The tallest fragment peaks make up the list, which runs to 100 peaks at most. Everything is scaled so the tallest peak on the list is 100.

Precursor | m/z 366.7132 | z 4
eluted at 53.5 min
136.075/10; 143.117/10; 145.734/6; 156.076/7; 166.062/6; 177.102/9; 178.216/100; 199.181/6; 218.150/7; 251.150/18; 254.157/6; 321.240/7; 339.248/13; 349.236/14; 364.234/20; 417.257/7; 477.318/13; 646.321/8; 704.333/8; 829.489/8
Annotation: y2 +K[GG]R (417.257) | y4 +DN (646.321) | b3 +LLH (364.234) | b4 +I (477.318) | a2 (199.181)
Candidates:
1. LLHIIIDDNK[GG]R | 0.90
Molecular formula: C64H110N20O19
Calculated mass: 1462.8256 Da
Error: -1.3 ppm
Explained intensity: 19%
Backbone bonds with an ion: 4 of 10
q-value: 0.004
Protein: Condensin complex subunit 3 (NCAPG, Q9BPX3)

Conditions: Sample source (organism): Homo sapiens. Recorded for this sample: strain: HEK293T; material: cells; genotype: mysterin RZ finger mutant (H4509A) overexpression; extract: K-ε-GG ubiquitin remnant peptide enrichment. Enzyme: trypsin. Note that the data were acquired on Orbitrap Fusion Lumos with HCD fragmentation.